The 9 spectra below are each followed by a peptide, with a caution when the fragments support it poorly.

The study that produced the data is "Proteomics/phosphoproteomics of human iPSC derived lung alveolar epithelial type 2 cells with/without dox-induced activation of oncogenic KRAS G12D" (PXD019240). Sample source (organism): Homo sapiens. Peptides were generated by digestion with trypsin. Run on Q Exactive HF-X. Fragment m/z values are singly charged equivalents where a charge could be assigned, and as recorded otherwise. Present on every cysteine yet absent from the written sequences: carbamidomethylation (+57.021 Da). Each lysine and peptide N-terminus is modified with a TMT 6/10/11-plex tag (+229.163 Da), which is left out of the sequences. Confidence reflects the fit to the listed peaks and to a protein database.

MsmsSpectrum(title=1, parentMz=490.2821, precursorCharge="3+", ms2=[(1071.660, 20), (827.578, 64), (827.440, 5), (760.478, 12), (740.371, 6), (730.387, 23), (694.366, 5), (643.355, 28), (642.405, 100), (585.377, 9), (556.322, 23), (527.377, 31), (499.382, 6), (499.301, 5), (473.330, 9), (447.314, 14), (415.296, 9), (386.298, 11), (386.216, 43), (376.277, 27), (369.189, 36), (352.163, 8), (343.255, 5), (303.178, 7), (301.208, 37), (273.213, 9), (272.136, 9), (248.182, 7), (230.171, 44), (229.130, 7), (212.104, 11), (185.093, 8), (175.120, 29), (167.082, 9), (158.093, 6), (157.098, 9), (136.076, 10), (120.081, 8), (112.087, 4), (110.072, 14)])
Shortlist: {"ALIDPSSGLPNR": "99%"}
Calculated monoisotopic mass: 1467.8248 Da | Precursor error: -0.2 ppm | Protein's organism: Homo sapiens
Fragment matches: 112.087 Imm-R-NH3 | 157.098 int. PS-CO | 158.093 y1-NH3 | 167.082 int. PS-H2O | 175.120 y1 | 185.093 int. PS | 212.104 int. PN | 230.171 intact tag | 272.136 y2-NH3 | 273.213 a1 | 301.208 b1 | 369.189 y3-NH3 | 386.216 y3 | 386.298 a2 | 499.301 y4 | 499.382 a3 | 527.377 b3 | 556.322 y5 | 642.405 b4 | 643.355 y6 | 730.387 y7 | 827.440 y8

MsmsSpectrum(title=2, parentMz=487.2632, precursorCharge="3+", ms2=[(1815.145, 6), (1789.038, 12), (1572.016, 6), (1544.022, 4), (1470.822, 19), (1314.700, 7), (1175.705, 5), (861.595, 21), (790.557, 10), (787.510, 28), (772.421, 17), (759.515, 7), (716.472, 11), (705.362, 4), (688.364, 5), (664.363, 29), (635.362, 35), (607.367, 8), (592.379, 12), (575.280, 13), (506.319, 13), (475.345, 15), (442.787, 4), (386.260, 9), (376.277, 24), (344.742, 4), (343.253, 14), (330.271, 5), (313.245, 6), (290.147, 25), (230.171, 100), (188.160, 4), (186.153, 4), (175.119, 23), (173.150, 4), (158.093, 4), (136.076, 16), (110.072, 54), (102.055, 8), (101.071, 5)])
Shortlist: {"LYEHIVADDR": "99%"}
Calculated monoisotopic mass: 1458.7670 Da | Precursor error: +0.5 ppm | Protein's organism: Homo sapiens
Fragment matches: 102.055 Imm-E | 110.072 Imm-H | 136.076 Imm-Y | 158.093 y1-NH3 | 175.119 y1 | 230.171 intact tag | 290.147 y2 | 343.253 b1 | 506.319 b2 | 575.280 y5 | 607.367 a3 | 635.362 b3 | 688.364 y6 | 772.421 b4

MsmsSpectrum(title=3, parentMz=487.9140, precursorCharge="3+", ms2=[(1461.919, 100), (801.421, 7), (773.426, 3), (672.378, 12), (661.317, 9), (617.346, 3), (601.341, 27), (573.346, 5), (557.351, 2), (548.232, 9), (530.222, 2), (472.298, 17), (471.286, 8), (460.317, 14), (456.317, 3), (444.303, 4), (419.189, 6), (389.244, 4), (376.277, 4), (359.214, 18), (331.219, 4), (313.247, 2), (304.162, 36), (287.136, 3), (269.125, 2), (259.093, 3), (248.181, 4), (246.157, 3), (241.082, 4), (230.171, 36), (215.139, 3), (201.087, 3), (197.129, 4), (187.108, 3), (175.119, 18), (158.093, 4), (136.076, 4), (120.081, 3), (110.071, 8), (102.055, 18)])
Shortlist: {"ELEAELEDER": "99%"}
Calculated monoisotopic mass: 1460.7198 Da | Precursor error: +0.3 ppm | Protein's organism: Homo sapiens
Fragment matches: 102.055 Imm-E | 158.093 y1-NH3 | 175.119 y1 | 201.087 int. EA | 230.171 intact tag | 287.136 y2-NH3 | 304.162 y2 | 331.219 a1 | 359.214 b1 | 419.189 y3 | 444.303 a2 | 472.298 b2 | 530.222 y4-H2O | 548.232 y4 | 573.346 a3 | 601.341 b3 | 661.317 y5 | 672.378 b4 | 773.426 a5 | 801.421 b5

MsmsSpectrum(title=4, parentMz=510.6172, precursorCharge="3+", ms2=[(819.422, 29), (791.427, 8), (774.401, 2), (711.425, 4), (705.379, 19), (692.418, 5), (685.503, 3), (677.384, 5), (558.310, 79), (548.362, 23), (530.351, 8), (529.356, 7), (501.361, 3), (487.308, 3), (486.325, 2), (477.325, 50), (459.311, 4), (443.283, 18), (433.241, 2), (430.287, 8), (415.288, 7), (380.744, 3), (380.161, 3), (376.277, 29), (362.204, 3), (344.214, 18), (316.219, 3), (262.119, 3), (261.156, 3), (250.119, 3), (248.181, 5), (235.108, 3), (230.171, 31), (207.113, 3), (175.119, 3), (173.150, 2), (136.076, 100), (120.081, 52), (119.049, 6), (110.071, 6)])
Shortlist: {"NVDFNYATK": "99%"}
Calculated monoisotopic mass: 1528.8291 Da | Precursor error: +0.4 ppm | Protein's organism: Homo sapiens
Fragment matches: 120.081 Imm-F | 136.076 Imm-Y | 207.113 int. YA-CO | 230.171 intact tag | 235.108 int. YA | 262.119 int. FN | 316.219 a1 | 344.214 b1 | 376.277 y1 | 415.288 a2 | 443.283 b2 | 459.311 y2-H2O | 477.325 y2 | 530.351 y3-H2O | 548.362 y3 | 558.310 b3 | 677.384 a4 | 705.379 b4 | 711.425 y4 | 791.427 a5 | 819.422 b5

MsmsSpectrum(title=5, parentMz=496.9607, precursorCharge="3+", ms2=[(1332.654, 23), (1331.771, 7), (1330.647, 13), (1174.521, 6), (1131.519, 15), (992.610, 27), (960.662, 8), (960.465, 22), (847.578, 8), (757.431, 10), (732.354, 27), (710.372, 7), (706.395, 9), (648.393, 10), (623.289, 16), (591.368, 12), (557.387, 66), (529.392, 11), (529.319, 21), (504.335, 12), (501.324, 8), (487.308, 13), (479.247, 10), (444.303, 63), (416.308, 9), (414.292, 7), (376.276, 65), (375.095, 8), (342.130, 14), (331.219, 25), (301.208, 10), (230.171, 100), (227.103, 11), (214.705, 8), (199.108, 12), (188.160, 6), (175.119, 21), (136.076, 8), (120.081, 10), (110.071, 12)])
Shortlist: {"TLLPEDSQK": "99%"}
Calculated monoisotopic mass: 1487.8601 Da | Precursor error: +0.1 ppm | Protein's organism: Homo sapiens
Fragment matches: 230.171 intact tag | 331.219 b1 | 342.130 int. PED | 376.276 y1 | 416.308 a2 | 444.303 b2 | 487.308 y2-NH3 | 504.335 y2 | 529.392 a3 | 557.387 b3 | 591.368 y3 | 706.395 y4

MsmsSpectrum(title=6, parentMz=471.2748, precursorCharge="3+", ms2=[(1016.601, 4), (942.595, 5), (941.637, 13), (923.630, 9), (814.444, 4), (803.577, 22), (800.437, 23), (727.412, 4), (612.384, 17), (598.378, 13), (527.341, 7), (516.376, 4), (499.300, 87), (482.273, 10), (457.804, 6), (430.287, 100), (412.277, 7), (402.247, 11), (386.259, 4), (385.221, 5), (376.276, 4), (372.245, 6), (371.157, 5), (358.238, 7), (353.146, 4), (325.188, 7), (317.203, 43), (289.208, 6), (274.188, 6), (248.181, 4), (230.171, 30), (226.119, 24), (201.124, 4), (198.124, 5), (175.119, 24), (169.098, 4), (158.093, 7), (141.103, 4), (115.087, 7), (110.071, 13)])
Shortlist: {"SIPASDLPQVR": "99%"}
Calculated monoisotopic mass: 1410.8034 Da | Precursor error: -0.6 ppm | Protein's organism: Homo sapiens
Fragment matches: 141.103 int. PA-CO | 158.093 y1-NH3 | 169.098 int. PA | 175.119 y1 | 198.124 int. PQ-CO | 226.119 int. PQ | 230.171 intact tag | 274.188 y2 | 289.208 a1 | 317.203 b1 | 325.188 int. PQV | 371.157 int. PASD | 385.221 y3-NH3 | 402.247 y3 | 412.277 b2-H2O | 430.287 b2 | 482.273 y4-NH3 | 499.300 y4 | 527.341 b3 | 598.378 b4 | 612.384 y5 | 727.412 y6 | 800.437 b6 | 814.444 y7

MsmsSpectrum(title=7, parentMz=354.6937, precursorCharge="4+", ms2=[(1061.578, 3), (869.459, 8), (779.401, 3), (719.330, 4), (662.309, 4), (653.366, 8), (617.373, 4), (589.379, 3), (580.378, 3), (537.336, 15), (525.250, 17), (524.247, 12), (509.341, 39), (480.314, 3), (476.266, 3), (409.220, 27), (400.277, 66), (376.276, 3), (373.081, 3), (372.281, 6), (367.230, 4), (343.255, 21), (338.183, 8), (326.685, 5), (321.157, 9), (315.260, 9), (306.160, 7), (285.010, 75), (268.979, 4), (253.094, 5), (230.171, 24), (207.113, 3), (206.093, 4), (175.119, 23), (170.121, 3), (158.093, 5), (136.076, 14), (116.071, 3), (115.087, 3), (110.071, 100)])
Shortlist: {"HLHHDAGIMR": "99%"}
Calculated monoisotopic mass: 1414.7455 Da | Precursor error: +0.2 ppm | Protein's organism: Homo sapiens
Fragment matches: 110.071 Imm-H | 158.093 y1-NH3 | 175.119 y1 | 230.171 intact tag | 306.160 y2 | 367.230 b1 | 476.266 y4 | 480.314 b2 | 589.379 a3 | 617.373 b3 | 869.459 b5

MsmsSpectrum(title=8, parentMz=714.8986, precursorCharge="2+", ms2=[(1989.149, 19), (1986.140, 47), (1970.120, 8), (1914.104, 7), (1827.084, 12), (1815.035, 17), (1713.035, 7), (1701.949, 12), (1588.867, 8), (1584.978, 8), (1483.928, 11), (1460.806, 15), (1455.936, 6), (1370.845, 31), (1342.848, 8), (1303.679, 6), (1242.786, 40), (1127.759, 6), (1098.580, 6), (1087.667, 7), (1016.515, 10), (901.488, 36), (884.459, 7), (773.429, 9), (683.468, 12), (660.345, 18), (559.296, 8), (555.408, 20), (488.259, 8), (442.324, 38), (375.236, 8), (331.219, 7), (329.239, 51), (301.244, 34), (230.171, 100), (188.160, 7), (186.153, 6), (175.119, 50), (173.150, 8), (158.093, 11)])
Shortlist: {"TPVPSDIDISR": "45%", "something unlisted": "55%"}
Fragment matches: 158.093 y1-NH3 | 175.119 y1 | 230.171 intact tag | 331.219 b1 | 375.236 y3 | 884.459 y8-H2O | 1098.580 y10

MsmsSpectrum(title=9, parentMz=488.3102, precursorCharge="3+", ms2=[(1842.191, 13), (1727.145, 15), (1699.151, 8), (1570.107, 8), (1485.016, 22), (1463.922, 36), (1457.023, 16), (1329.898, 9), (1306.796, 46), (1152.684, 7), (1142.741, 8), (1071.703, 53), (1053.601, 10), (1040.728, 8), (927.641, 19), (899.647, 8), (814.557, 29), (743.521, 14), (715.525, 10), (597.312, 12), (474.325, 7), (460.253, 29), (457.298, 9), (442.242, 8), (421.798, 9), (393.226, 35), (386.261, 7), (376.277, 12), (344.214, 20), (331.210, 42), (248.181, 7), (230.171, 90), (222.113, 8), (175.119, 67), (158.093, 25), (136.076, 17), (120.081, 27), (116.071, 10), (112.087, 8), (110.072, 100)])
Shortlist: {"GKVVIDAFR": "60%", "something unlisted": "40%"}
Fragment matches: 112.087 Imm-R-NH3 | 120.081 Imm-F | 158.093 y1-NH3 | 175.119 y1 | 230.171 intact tag | 393.226 y3 | 421.798 b4^2 | 715.525 a3 | 743.521 b3